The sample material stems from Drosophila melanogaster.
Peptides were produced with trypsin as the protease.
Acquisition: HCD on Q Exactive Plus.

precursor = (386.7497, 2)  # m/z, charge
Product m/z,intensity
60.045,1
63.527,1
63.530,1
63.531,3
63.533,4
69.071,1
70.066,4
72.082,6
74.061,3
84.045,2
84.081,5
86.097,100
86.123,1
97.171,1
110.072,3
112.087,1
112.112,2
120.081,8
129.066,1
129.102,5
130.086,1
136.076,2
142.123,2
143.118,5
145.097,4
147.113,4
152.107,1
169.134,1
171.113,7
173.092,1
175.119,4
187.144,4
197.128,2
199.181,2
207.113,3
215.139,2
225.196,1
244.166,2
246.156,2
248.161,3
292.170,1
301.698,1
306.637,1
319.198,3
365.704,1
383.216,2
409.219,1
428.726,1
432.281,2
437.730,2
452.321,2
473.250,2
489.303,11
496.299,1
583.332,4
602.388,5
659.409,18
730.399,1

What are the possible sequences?
LGIGLATK
Probability correct: 0.99

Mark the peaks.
[(147.113, "y1"), (248.161, "y2"), (319.198, "y3"), (432.281, "y4"), (489.303, "y5"), (602.388, "y6"), (301.698, "y6++"), (659.409, "y7"), (171.113, "b2"), (129.102, "y1-H2O"), (130.086, "y1-NH3"), (143.118, "a2"), (145.097, "internal AT-CO"), (173.092, "internal AT"), (74.061, "T immonium"), (84.081, "K-NH3 immonium"), (86.097, "L/I immonium")]
Probable second peptide in the scan: LTAGSFSLHAR [z=3] - y1 175.119, b2 215.139, y2 246.156, y3 383.216, y4 496.299, y5 583.332, y6 730.399